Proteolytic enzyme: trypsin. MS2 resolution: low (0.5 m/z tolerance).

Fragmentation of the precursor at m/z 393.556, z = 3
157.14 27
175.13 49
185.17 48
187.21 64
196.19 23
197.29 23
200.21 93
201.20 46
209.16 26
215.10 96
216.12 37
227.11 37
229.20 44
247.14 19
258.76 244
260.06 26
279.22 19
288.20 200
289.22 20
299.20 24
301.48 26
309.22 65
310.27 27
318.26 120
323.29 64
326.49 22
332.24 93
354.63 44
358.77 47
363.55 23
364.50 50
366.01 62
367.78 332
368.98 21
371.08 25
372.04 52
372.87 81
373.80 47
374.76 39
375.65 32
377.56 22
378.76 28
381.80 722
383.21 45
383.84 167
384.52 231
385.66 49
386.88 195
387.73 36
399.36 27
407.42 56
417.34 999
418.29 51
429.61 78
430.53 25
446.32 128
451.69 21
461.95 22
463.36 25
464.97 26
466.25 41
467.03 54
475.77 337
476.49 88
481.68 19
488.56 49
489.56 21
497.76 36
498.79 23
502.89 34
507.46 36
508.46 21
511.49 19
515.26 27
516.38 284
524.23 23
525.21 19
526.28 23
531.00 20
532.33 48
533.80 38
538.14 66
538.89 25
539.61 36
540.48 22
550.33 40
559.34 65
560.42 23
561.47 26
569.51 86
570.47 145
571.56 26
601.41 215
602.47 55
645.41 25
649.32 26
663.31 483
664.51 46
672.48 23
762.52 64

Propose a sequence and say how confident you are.
DIHPSLVEIR, 99%

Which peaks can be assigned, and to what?
y1 (175.13), y2 (288.20), y3 (417.34), y4 (516.38), y4(2+) (258.76), y8(2+) (475.77), b2 (229.20), b5 (550.33), b6 (663.31), b6(2+) (332.24), b7 (762.52), b7(2+) (381.80), b8(2+) (446.32), b7-18(2+) (372.87), y3 M+1 (418.29), b6 M+1 (664.51)

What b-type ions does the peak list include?
b2, b5, b6, b7 and b8.

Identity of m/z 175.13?
The peak at m/z 175.13 belongs to y1, i.e. the last residue (R), charge 1+.